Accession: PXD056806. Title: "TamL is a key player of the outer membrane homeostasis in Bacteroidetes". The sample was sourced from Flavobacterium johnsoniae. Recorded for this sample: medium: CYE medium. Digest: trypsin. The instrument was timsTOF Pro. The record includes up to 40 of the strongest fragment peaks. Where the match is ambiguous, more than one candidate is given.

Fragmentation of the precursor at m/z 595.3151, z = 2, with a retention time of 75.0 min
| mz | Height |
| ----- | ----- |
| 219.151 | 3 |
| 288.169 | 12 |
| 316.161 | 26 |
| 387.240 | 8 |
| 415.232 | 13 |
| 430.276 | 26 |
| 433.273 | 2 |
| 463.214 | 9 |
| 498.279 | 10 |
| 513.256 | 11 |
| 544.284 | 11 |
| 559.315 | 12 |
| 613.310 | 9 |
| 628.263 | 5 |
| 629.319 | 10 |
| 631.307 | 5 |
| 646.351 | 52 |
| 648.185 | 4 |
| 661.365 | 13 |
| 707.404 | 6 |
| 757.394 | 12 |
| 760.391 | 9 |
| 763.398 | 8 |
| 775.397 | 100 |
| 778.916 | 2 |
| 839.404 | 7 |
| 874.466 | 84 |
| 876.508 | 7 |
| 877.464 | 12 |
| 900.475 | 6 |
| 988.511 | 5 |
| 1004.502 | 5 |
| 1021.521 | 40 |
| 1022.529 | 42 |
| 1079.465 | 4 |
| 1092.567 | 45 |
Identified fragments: 430.276 (y4) | 559.315 (y5 +E) | 646.351 (y6 +S) | 775.397 (y7 +E) | 874.466 (y8 +V) | 1021.521 (y9 +F) | 1092.567 (y10 +A) | 316.161 (b3 +PAF) | 415.232 (b4 +V) | 544.284 (b5 +E) | 631.307 (b6 +S) | 629.319 (y6-17) | 757.394 (y7-18) | 1004.502 (y9-17) | 613.310 (b6-18) | 288.169 (a3) | 387.240 (a4) | 463.214 (internal-FVES) | 1022.529 (y9+i)
Suggested sequence: PAFVESELAAR
Confidence: 99%
Modified residues: none; Chemical formula: C53H84N14O17; Monoisotopic mass: 1188.6139 Da; Bonds covered: 7 of 10; Source protein: Elongation factor Ts (tsf, A5FJI4); Residues: 197-207; Protein's organism: Flavobacterium johnsoniae; Cleavage: one end was not made by the enzyme; Order taken from the database: L8-R11